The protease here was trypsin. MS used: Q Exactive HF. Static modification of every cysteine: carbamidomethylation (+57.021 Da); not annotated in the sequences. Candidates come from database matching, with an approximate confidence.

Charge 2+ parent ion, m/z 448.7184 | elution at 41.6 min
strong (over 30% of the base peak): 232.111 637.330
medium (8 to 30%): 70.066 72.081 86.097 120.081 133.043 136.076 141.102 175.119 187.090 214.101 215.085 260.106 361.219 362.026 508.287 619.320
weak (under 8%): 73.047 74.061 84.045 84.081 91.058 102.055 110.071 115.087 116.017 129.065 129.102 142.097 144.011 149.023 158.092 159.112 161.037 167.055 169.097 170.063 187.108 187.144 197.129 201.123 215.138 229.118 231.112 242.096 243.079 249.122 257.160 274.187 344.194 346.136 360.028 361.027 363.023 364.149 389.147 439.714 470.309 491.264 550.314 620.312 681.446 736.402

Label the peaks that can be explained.
m/z 175.12: y1 +R
m/z 274.19: y2 +V
m/z 361.22: y3 +S
m/z 508.29: y4 +F
m/z 637.33: y5 +E
m/z 736.40: y6 +V
m/z 260.11: b2 +CV
m/z 389.15: b3 +E
m/z 158.09: y1-NH3
m/z 257.16: y2-NH3
m/z 344.19: y3-NH3
m/z 491.26: y4-NH3
m/z 619.32: y5-H2O
m/z 242.10: b2-H2O
m/z 133.04: a1
m/z 232.11: a2
m/z 439.71: precursor-H2O++
m/z 159.11: internal-SV-CO
m/z 169.10: internal-SV-H2O
m/z 187.11: internal-SV
m/z 201.12: internal-VE-CO
m/z 229.12: internal-VE
m/z 346.14: internal-EFS-H2O
m/z 364.15: internal-EFS
m/z 72.08: imm V
m/z 84.05: imm E-H2O
m/z 102.06: imm E
m/z 120.08: imm F

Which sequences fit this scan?
1. CVEFSVR: 0.99